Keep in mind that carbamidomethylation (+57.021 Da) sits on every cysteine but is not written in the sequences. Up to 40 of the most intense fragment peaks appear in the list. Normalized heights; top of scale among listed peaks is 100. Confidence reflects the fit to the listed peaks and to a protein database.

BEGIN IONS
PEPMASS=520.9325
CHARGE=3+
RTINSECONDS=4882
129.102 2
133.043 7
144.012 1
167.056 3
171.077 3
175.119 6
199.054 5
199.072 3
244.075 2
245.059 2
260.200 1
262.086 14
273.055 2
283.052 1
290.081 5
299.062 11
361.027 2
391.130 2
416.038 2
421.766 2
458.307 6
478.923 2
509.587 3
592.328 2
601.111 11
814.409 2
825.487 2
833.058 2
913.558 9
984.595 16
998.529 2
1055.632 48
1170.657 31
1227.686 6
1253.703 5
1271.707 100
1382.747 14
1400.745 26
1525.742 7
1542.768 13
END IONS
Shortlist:
#1 CETDAAAIRDALVR, 0.99
Mods: only the fixed ones | Elemental formula: C63H109N21O23S | Calculated monoisotopic mass: 1559.7726 Da | Mass error: +2.0 ppm | Backbone bonds with an ion: 9 of 13 | Neutral mass: 1559.776 Da
Assigned peaks: 175.12 y1; 458.31 y4; 421.77 y7++; 913.56 y8; 984.60 y9; 1055.63 y10; 1170.66 y11; 1271.71 y12; 1400.75 y13; 290.08 b2; 391.13 b3; 825.49 y7-NH3; 1253.70 y12-H2O; 1382.75 y13-H2O; 133.04 a1; 262.09 a2

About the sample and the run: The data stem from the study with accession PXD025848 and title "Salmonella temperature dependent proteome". Taxonomy: Salmonella enterica subsp. enterica serovar Typhimurium str. 14028S. The protease used was trypsin. MS/MS acquired on Q Exactive.